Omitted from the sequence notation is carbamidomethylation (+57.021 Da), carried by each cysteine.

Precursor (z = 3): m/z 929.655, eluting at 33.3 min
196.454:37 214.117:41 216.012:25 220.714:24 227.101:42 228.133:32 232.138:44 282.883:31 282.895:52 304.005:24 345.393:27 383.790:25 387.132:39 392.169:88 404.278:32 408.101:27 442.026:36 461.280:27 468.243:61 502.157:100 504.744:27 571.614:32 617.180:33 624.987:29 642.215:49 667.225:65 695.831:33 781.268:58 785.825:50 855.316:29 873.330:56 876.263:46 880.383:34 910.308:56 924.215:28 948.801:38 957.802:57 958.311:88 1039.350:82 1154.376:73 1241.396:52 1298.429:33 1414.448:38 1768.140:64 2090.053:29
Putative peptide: VNPECDGTPDCEDGSDEENCDCGR
Match probability: 0.90
Competing matches: n/a
Modifications: only the fixed ones | Theoretical neutral mass: 2785.9433 Da | Intensity explained: 52% | Protein's organism: Sparus aurata | Order not shown by the fragments: V1-N2, P3-T8, P9-D13, C20-D21, G23-R24
Fragment annotation: b2 at 214.117, y2 at 232.138, int(PEC) at 387.132, y3 at 392.169, int(PECD) at 502.157, int(PDCED) at 617.180, y5 at 667.225, y6 at 781.268, b8-H2O at 855.316, b8 at 873.330, y7 at 910.308, y16-H2O^2 at 948.801, y16^2 at 957.802, y16^2 M+1 at 958.311, y8 at 1039.350, y9 at 1154.376, y10 at 1241.396, y11 at 1298.429

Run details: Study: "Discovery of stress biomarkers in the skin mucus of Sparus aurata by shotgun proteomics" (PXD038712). Organism(s): Sparus aurata. Sample details: material: skin mucus; treatment: hypoxia. Digestion was done with trypsin. MS/MS acquired on Q Exactive.